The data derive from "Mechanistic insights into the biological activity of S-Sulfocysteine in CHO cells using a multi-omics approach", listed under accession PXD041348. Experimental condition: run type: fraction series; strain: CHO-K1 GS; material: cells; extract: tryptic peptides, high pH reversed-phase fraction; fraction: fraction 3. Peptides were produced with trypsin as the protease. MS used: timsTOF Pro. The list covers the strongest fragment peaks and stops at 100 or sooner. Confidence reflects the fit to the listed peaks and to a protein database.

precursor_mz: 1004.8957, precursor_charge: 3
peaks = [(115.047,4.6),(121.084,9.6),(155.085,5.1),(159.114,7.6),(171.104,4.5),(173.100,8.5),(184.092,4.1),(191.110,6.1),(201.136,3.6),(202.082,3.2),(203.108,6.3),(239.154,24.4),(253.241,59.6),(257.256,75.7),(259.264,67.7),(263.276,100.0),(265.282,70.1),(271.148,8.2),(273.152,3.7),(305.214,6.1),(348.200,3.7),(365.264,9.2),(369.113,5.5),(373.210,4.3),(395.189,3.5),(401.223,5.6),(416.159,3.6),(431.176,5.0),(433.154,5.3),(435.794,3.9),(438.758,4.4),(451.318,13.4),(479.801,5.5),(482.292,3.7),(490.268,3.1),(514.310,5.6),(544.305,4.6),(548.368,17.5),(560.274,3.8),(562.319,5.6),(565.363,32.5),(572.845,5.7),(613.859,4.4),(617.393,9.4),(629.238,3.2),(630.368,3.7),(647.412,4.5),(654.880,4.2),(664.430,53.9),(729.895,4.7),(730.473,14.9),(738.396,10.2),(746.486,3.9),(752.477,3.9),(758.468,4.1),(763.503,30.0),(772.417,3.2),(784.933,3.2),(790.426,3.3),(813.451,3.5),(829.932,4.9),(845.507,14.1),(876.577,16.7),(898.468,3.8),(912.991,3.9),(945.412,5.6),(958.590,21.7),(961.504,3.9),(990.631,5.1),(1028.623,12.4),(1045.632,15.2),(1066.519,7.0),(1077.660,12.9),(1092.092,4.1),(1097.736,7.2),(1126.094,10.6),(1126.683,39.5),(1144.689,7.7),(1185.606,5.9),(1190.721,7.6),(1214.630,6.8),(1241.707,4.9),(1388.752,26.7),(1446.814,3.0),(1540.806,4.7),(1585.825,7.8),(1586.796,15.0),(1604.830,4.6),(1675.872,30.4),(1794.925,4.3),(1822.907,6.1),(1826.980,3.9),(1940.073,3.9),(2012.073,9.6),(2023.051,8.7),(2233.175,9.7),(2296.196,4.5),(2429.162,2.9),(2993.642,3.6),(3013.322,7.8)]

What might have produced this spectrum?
{"(tmtpro)-AQLLDLSVDESEAFLSNLVVNK(tmtpro)": "99%"}

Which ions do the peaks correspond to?
mz,ion
451.318,y_1
565.363,y_2
664.430,y_3
763.503,y_4
876.577,y_5
990.631,y_6
1077.660,y_7
1190.721,y_8
617.393,b_3
730.473,b_4
845.507,b_5
958.590,b_6
1045.632,b_7
1144.689,b_8
1388.752,b_10
1604.830,b_12
1675.872,b_13
1822.907,b_14
2023.051,b_16
647.412,y_3-NH3
746.486,y_4-NH3
1126.683,b_8-H2O
1241.707,b_9-H2O
1586.796,b_12-H2O
2233.175,b_18-NH3
431.176,SVDE internal
305.214,cleaved tag

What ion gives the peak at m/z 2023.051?
Identity of m/z 2023.051: b_16 - the first 16 residues (AQLLDLSVDESEAFLS), charge 1+.

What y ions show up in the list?
y1, y2, y3, y4, y5, y6, y7 and y8.

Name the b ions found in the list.
b3, b4, b5, b6, b7, b8, b10, b12, b13, b14 and b16.

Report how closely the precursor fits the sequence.
The m/z should be 1004.8965 in theory, so the error is -0.8 ppm.